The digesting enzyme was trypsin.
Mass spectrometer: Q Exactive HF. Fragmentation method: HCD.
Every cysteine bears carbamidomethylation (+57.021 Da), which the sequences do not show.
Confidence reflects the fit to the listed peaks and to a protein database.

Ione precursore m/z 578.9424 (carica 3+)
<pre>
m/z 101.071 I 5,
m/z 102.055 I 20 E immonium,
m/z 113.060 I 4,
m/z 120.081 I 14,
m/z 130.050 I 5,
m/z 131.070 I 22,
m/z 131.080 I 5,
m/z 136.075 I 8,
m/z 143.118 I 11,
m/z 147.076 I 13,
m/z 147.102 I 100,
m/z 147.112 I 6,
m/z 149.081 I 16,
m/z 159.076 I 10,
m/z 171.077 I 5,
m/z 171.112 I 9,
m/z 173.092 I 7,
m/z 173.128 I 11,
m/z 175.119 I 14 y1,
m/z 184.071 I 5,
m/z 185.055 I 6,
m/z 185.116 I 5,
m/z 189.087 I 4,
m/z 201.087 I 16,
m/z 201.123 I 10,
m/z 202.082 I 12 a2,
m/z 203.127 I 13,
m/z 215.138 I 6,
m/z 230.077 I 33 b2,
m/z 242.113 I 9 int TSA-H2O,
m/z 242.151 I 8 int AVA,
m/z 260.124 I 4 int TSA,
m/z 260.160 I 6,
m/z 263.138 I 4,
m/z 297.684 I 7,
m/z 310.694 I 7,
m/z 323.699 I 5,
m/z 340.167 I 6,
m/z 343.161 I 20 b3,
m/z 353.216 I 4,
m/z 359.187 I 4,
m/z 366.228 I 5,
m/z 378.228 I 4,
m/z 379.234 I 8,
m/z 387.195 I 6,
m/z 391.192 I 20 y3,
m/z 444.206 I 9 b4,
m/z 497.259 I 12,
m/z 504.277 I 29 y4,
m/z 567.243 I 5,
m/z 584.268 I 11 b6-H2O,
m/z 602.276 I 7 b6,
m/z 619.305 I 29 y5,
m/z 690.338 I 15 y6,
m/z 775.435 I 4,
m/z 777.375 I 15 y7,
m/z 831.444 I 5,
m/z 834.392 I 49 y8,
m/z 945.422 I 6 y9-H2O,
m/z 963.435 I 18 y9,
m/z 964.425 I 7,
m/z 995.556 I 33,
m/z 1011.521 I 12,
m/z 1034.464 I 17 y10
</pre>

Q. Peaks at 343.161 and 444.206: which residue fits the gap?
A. A residue mass of 101.048, that of threonine (T), matches the observed gap of 101.045.

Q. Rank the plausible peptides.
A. NDITSAVAEGSADISER
Match confidence: 0.99

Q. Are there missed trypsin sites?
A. It has none.

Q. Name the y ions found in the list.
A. y1, y3, y4, y5, y6, y7, y8, y9 and y10.